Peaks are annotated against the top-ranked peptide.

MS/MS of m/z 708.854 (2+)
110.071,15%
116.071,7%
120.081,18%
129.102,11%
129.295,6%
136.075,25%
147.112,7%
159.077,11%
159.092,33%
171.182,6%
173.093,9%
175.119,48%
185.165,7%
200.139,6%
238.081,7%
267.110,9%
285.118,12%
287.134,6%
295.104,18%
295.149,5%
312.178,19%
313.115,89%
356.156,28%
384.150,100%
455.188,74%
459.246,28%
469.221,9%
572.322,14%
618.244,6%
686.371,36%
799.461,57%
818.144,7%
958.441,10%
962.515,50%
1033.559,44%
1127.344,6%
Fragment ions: 110.071 is imm. H, 120.081 is imm. F, 136.075 is imm. Y, 175.119 is y1, 238.081 is b3-H2O, 285.118 is a4, 287.134 is int(SGAA), 295.104 is b4-H2O, 295.149 is y2-NH3, 312.178 is y2, 313.115 is b4, 356.156 is a5, 384.150 is b5, 455.188 is b6, 459.246 is y3, 572.322 is y4, 618.244 is b7, 686.371 is y5, 799.461 is y6, 962.515 is y7, 1033.559 is y8
Sequence: [Gln->pyro-Glu]-QGSGAAYLNIFHR
Reliability: firm
PTMs: cyclisation to pyroglutamate on the N-terminus
Molecular formula: C64H93N19O18
Calculated mass: 1415.6946 Da
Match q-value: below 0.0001
Protein match: Ribonucleoside-diphosphate reductase subunit alpha (nrdE, P50620)
Protein positions: 244-256
Organism: Bacillus subtilis
Observed mass: 1415.693 Da
Stretches of unproven order: Q1-G4

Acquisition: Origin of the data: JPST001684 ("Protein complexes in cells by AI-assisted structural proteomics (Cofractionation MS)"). Source organism: Bacillus subtilis subsp. subtilis str. 168. Sample details: strain: 168. Digestion of the proteins employed trypsin. The mass spectrometer used for acquisition was Q Exactive.